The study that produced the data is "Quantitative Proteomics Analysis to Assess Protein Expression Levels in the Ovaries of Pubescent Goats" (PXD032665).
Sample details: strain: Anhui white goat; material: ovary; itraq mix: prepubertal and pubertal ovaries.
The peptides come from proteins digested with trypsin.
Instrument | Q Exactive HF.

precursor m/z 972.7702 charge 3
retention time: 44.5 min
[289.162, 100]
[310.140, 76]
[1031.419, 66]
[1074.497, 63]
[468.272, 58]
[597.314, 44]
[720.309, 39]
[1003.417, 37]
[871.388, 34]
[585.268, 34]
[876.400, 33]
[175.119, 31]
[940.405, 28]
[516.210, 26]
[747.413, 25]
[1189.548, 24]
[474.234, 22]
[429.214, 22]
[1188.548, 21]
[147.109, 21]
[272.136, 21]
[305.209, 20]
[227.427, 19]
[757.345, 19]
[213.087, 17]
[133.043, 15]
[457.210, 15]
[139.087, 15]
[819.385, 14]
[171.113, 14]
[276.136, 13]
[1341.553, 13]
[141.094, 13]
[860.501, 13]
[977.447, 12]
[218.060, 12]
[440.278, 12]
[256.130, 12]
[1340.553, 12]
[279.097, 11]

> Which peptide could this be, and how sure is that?
[iTRAQ8plex]-YEC[Carbamidomethyl]NC[Carbamidomethyl]PPDFQLNPTGVGC[Carbamidomethyl]VDNR
Posterior probability: 99%
Also possible: nothing close

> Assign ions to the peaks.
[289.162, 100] [y2]
[310.140, 76] [internal-PPD]
[1031.419, 66] [b5]
[1074.497, 63] [y10]
[468.272, 58] [b1]
[597.314, 44] [b2]
[720.309, 39] [y6]
[1003.417, 37] [none]
[871.388, 34] [b4]
[585.268, 34] [internal-PPDFQ]
[876.400, 33] [y8]
[175.119, 31] [y1]
[940.405, 28] [none]
[516.210, 26] [none]
[747.413, 25] [none]
[1189.548, 24] [y11 isotope]
[474.234, 22] [none]
[429.214, 22] [none]
[1188.548, 21] [y11]
[147.109, 21] [none]
[272.136, 21] [y2-17]
[305.209, 20] [none]
[227.427, 19] [none]
[757.345, 19] [b3]
[213.087, 17] [internal-PD]
[133.043, 15] [C(cam) immonium]
[457.210, 15] [internal-PPDF]
[139.087, 15] [none]
[819.385, 14] [y7]
[171.113, 14] [none]
[276.136, 13] [internal-FQ]
[1341.553, 13] [b8 isotope]
[141.094, 13] [none]
[860.501, 13] [none]
[977.447, 12] [y9]
[218.060, 12] [internal-GC[Carbamidomethyl]]
[440.278, 12] [a1]
[256.130, 12] [internal-PTG]
[1340.553, 12] [b8]
[279.097, 11] [none]

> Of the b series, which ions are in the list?
b1, b2, b3, b4, b5 and b8.

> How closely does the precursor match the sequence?
The error is -1.9 ppm, given a calculated m/z of 972.7721.

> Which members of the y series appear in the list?
y1, y2, y6, y7, y8, y9, y10 and y11.